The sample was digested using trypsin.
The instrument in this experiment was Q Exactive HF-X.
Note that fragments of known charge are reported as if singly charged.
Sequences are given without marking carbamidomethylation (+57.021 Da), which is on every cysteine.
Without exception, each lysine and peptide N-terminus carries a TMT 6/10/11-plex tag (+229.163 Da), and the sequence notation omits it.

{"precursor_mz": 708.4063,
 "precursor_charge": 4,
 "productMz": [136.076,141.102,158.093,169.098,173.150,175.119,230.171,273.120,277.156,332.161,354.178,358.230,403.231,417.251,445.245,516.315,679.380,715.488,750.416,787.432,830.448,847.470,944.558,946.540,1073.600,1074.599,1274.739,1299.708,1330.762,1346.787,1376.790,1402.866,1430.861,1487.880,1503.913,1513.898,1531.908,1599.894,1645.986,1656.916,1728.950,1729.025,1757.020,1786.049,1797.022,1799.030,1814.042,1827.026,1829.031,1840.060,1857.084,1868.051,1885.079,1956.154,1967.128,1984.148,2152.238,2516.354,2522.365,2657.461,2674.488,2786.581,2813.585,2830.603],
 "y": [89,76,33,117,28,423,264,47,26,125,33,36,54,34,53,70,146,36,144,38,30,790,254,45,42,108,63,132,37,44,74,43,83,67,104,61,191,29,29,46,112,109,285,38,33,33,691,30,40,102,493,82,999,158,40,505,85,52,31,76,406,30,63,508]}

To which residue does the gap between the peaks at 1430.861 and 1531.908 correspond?
The gap amounts to 101.047; the matching residue is threonine (T) at residue mass 101.048.

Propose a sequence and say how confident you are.
QKNDEKTPQGAVPAYLLDR, firm

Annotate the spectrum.
immonium Y	136.076
internal PA-28	141.102
y1-17	158.093
internal PA	169.098
y1	175.119
whole tag	230.171
y2-17	273.120
internal YL	277.156
internal PAY	332.161
internal PQGA	354.178
b1	358.230
y3	403.231
internal PAYL	445.245
y4	516.315
y5	679.380
b2	715.488
y6	750.416
y7-17	830.448
y7	847.470
b4	944.558
y8	946.540
b5	1073.600
y10	1074.599
y12	1299.708
a6	1402.866
b6	1430.861
a7	1503.913
b7-18	1513.898
b7	1531.908
a9	1729.025
b9	1757.020
a10	1786.049
b10-17	1797.022
b10	1814.042
a11	1857.084
b11-17	1868.051
b11	1885.079
a12	1956.154
b12-17	1967.128
b12	1984.148
b14	2152.238
precursor	2830.603

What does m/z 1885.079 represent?
Peak at m/z 1885.079, assigned b11: the first 11 residues (QKNDEKTPQGA), charge 1+.

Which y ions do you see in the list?
y1, y3, y4, y5, y6, y7, y8, y10 and y12.

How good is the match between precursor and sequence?
Against the calculated m/z of 708.4062, the error is +0.1 ppm.